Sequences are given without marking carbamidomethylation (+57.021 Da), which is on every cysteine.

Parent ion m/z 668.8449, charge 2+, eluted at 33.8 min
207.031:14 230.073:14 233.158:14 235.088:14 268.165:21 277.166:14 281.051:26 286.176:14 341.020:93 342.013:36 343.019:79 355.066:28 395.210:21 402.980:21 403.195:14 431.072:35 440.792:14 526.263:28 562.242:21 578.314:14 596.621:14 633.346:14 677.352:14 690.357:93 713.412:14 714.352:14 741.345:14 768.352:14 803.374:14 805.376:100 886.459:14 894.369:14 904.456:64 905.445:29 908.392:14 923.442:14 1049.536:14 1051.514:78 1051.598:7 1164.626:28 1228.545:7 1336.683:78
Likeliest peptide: ATLFVDGGSEGRK (0.90)
Formula: C57H93N17O20
Precursor error: -2.3 ppm
Explained intensity: 41%
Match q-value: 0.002
Observed mass: 1335.675 Da
Interpreted peaks:
| m/z | ion |
|---|---|
| 268.165 | b3-H2O |
| 286.176 | b3 |
| 403.195 | y8²⁺ |
| 526.263 | y10²⁺ |
| 690.357 | y7 |
| 805.376 | y8 |
| 904.456 | y9 |
| 1051.514 | y10 |
| 1336.683 | precursor |

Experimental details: Taxonomy: Oncorhynchus mykiss. Experimental condition: material: posterior intestinal mucosa; treatment: Yersinia ruckeri biotype 1 (CSF007-82) bath exposure; time: 3 days post exposure; extract: FASP tryptic digest. Peptides were produced with trypsin as the protease. Note that the instrument was TripleTOF 5600.